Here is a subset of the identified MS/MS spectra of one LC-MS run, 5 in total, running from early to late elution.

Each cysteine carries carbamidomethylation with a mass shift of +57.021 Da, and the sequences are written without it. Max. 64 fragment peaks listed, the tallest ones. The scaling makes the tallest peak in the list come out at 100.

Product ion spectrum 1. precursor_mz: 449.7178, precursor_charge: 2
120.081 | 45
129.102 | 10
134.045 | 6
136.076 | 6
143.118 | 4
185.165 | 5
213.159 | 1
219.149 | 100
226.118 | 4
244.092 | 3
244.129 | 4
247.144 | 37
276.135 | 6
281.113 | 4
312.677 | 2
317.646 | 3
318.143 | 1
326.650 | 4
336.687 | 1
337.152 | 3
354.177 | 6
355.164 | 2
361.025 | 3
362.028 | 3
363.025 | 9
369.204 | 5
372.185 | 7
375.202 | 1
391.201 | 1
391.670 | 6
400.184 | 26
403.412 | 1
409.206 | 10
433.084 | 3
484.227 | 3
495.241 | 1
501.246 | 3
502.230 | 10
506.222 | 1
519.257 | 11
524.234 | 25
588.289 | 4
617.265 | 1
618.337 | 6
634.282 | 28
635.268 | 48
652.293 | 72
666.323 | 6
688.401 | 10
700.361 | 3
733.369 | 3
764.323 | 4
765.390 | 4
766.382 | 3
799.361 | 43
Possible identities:
1. VFQDKFD (confidence 99%)
Calculated monoisotopic mass: 897.4232 Da | Share of listed intensity explained: 80% | Bonds covered: 6 of 6 | From protein: Advillin (AVIL, O75366)
Peak labels:
120.081 | 45 immonium F
129.102 | 10 none
134.045 | 6 y1
136.076 | 6 none
143.118 | 4 none
185.165 | 5 none
213.159 | 1 none
219.149 | 100 a2
226.118 | 4 none
244.092 | 3 internal QD
244.129 | 4 internal DK
247.144 | 37 b2
276.135 | 6 internal FQ
281.113 | 4 y2
312.677 | 2 none
317.646 | 3 y5-H2O++
318.143 | 1 none
326.650 | 4 y5++
336.687 | 1 none
337.152 | 3 none
354.177 | 6 none
355.164 | 2 none
361.025 | 3 none
362.028 | 3 none
363.025 | 9 none
369.204 | 5 none
372.185 | 7 internal QDK
375.202 | 1 b3
391.201 | 1 y3-H2O
391.670 | 6 y6-NH3++
400.184 | 26 y6++
403.412 | 1 none
409.206 | 10 y3
433.084 | 3 none
484.227 | 3 none
495.241 | 1 none
501.246 | 3 none
502.230 | 10 none
506.222 | 1 y4-H2O
519.257 | 11 internal FQDK
524.234 | 25 y4
588.289 | 4 none
617.265 | 1 none
618.337 | 6 none
634.282 | 28 y5-H2O
635.268 | 48 y5-NH3
652.293 | 72 y5
666.323 | 6 none
688.401 | 10 none
700.361 | 3 none
733.369 | 3 none
764.323 | 4 none
765.390 | 4 b6
766.382 | 3 none
799.361 | 43 y6

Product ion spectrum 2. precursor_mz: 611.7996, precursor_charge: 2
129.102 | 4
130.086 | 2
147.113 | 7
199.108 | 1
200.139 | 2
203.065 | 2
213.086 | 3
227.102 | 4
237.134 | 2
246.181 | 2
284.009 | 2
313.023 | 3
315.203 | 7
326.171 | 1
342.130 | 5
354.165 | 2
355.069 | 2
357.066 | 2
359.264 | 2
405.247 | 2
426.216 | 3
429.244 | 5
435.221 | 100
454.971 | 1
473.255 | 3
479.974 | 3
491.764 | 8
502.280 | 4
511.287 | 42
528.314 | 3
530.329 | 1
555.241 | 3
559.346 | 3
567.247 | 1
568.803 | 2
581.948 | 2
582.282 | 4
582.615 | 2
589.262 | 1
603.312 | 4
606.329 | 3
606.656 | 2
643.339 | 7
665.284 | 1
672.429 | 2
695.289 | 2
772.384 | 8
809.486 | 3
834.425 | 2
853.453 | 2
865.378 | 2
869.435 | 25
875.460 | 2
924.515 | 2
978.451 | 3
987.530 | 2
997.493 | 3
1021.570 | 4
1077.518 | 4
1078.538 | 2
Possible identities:
1. (pyro)-QELPEDVNPAK (confidence 99%)
Calculated monoisotopic mass: 1221.5877 Da | Share of listed intensity explained: 73% | Bonds covered: 8 of 10 | From protein: Advillin (AVIL, O75366)
Peak labels:
129.102 | 4 y1-H2O
130.086 | 2 y1-NH3
147.113 | 7 y1
199.108 | 1 internal PE-CO
200.139 | 2 y2-H2O
203.065 | 2 none
213.086 | 3 a2
227.102 | 4 internal PE
237.134 | 2 none
246.181 | 2 none
284.009 | 2 none
313.023 | 3 none
315.203 | 7 y3
326.171 | 1 a3
342.130 | 5 internal PED
354.165 | 2 b3
355.069 | 2 none
357.066 | 2 none
359.264 | 2 none
405.247 | 2 none
426.216 | 3 y8-H2O++
429.244 | 5 y4
435.221 | 100 y8++
454.971 | 1 none
473.255 | 3 none
479.974 | 3 none
491.764 | 8 y9++
502.280 | 4 none
511.287 | 42 y5-NH3
528.314 | 3 y5
530.329 | 1 none
555.241 | 3 internal PEDVN
559.346 | 3 none
567.247 | 1 none
568.803 | 2 none
581.948 | 2 none
582.282 | 4 none
582.615 | 2 none
589.262 | 1 none
603.312 | 4 none
606.329 | 3 none
606.656 | 2 none
643.339 | 7 y6
665.284 | 1 none
672.429 | 2 none
695.289 | 2 b6
772.384 | 8 y7
809.486 | 3 none
834.425 | 2 none
853.453 | 2 none
865.378 | 2 none
869.435 | 25 y8
875.460 | 2 none
924.515 | 2 none
978.451 | 3 none
987.530 | 2 none
997.493 | 3 none
1021.570 | 4 none
1077.518 | 4 none
1078.538 | 2 none

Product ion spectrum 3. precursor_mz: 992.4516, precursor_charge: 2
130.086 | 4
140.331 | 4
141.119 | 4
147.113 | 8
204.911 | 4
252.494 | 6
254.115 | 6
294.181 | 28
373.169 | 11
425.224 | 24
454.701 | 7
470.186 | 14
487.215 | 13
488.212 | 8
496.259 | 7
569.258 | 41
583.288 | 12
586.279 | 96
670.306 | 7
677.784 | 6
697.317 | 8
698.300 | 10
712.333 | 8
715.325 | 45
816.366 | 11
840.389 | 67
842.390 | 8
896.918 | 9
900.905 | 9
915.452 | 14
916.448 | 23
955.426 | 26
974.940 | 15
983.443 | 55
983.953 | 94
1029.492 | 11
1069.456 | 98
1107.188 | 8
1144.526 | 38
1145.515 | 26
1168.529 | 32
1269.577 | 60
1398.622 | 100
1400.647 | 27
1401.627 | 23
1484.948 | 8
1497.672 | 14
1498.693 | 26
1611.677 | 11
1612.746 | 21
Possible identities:
1. PSSTNVETVNDGAESAMFK (confidence 99%)
Calculated monoisotopic mass: 1982.8891 Da | Share of listed intensity explained: 80% | Bonds covered: 14 of 18 | From protein: Advillin (AVIL, O75366)
Peak labels:
130.086 | 4 y1-NH3
140.331 | 4 none
141.119 | 4 none
147.113 | 8 y1
204.911 | 4 none
252.494 | 6 none
254.115 | 6 b3-H2O
294.181 | 28 y2
373.169 | 11 b4
425.224 | 24 y3
454.701 | 7 none
470.186 | 14 b5-NH3
487.215 | 13 b5
488.212 | 8 none
496.259 | 7 y4
569.258 | 41 b6-NH3
583.288 | 12 y5
586.279 | 96 b6
670.306 | 7 none
677.784 | 6 none
697.317 | 8 b7-H2O
698.300 | 10 b7-NH3
712.333 | 8 y6
715.325 | 45 b7
816.366 | 11 b8
840.389 | 67 y8
842.390 | 8 none
896.918 | 9 none
900.905 | 9 none
915.452 | 14 b9
916.448 | 23 none
955.426 | 26 y9
974.940 | 15 none
983.443 | 55 precursor-H2O++
983.953 | 94 precursor-NH3++
1029.492 | 11 b10
1069.456 | 98 y10
1107.188 | 8 none
1144.526 | 38 b11
1145.515 | 26 none
1168.529 | 32 y11
1269.577 | 60 y12
1398.622 | 100 y13
1400.647 | 27 none
1401.627 | 23 b14
1484.948 | 8 none
1497.672 | 14 y14
1498.693 | 26 none
1611.677 | 11 none
1612.746 | 21 none

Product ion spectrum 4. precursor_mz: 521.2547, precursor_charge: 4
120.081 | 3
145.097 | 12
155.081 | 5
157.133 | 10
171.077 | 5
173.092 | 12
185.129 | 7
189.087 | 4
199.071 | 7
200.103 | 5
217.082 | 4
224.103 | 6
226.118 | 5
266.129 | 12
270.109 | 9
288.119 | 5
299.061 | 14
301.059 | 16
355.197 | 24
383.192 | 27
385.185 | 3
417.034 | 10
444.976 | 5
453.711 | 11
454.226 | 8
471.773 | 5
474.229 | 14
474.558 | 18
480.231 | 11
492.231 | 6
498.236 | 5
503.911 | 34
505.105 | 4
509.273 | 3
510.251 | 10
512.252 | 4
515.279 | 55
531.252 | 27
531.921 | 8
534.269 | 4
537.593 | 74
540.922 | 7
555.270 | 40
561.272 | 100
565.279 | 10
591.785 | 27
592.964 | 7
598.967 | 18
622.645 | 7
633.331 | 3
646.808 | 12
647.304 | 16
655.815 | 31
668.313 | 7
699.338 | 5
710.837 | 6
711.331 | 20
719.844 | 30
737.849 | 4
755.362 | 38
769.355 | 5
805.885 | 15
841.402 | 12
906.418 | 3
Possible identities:
1. ESALATAQQYLHTHPSGRD (confidence 99%)
Calculated monoisotopic mass: 2080.9926 Da | Share of listed intensity explained: 70% | Bonds covered: 13 of 18 | From protein: Advillin (AVIL, O75366)
Peak labels:
120.081 | 3 none
145.097 | 12 internal AT-CO
155.081 | 5 internal AT-H2O
157.133 | 10 internal AL-CO
171.077 | 5 none
173.092 | 12 internal AT
185.129 | 7 internal AL
189.087 | 4 a2
199.071 | 7 b2-H2O
200.103 | 5 internal AQ
217.082 | 4 b2
224.103 | 6 none
226.118 | 5 none
266.129 | 12 y5++
270.109 | 9 b3-H2O
288.119 | 5 b3
299.061 | 14 none
301.059 | 16 none
355.197 | 24 none
383.192 | 27 b4-H2O
385.185 | 3 y7++
417.034 | 10 none
444.976 | 5 none
453.711 | 11 y8++
454.226 | 8 b5-H2O
471.773 | 5 none
474.229 | 14 none
474.558 | 18 none
480.231 | 11 y12+++
492.231 | 6 none
498.236 | 5 none
503.911 | 34 y13+++
505.105 | 4 none
509.273 | 3 none
510.251 | 10 y9++
512.252 | 4 none
515.279 | 55 none
531.252 | 27 y5
531.921 | 8 none
534.269 | 4 none
537.593 | 74 y14+++
540.922 | 7 none
555.270 | 40 none
561.272 | 100 y15+++
565.279 | 10 none
591.785 | 27 y10++
592.964 | 7 none
598.967 | 18 y16+++
622.645 | 7 y17+++
633.331 | 3 none
646.808 | 12 y11-H2O++
647.304 | 16 y11-NH3++
655.815 | 31 y11++
668.313 | 7 y6
699.338 | 5 b13-NH3++
710.837 | 6 y12-H2O++
711.331 | 20 y12-NH3++
719.844 | 30 y12++
737.849 | 4 none
755.362 | 38 y13++
769.355 | 5 y7
805.885 | 15 y14++
841.402 | 12 y15++
906.418 | 3 y8

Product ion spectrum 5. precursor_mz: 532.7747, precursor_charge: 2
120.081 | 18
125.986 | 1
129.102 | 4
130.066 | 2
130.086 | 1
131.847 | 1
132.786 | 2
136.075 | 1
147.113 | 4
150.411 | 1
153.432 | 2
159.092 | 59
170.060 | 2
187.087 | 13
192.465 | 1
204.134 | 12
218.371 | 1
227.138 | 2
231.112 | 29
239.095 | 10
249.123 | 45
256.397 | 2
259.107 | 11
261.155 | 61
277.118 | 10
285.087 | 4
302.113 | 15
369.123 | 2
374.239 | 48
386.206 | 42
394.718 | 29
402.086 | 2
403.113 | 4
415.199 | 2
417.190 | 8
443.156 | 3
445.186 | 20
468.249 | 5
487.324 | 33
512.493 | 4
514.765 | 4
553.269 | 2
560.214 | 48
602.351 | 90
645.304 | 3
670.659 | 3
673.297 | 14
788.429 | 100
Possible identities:
1. EFWDLLGGK (confidence 99%)
Calculated monoisotopic mass: 1063.5338 Da | Share of listed intensity explained: 86% | Bonds covered: 8 of 8 | From protein: Advillin (AVIL, O75366)
Peak labels:
120.081 | 18 immonium F
125.986 | 1 none
129.102 | 4 y1-H2O
130.066 | 2 none
130.086 | 1 y1-NH3
131.847 | 1 none
132.786 | 2 none
136.075 | 1 none
147.113 | 4 y1
150.411 | 1 none
153.432 | 2 none
159.092 | 59 immonium W
170.060 | 2 none
187.087 | 13 none
192.465 | 1 none
204.134 | 12 y2
218.371 | 1 none
227.138 | 2 none
231.112 | 29 none
239.095 | 10 none
249.123 | 45 a2
256.397 | 2 none
259.107 | 11 b2-H2O
261.155 | 61 y3
277.118 | 10 b2
285.087 | 4 none
302.113 | 15 internal WD
369.123 | 2 none
374.239 | 48 y4
386.206 | 42 y7-NH3++
394.718 | 29 y7++
402.086 | 2 none
403.113 | 4 none
415.199 | 2 internal WDL
417.190 | 8 none
443.156 | 3 none
445.186 | 20 b3-H2O
468.249 | 5 y8++
487.324 | 33 y5
512.493 | 4 none
514.765 | 4 none
553.269 | 2 none
560.214 | 48 b4-H2O
602.351 | 90 y6
645.304 | 3 none
670.659 | 3 none
673.297 | 14 b5-H2O
788.429 | 100 y7

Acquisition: The sample comes from Homo sapiens. The experiment used HCD for fragmentation.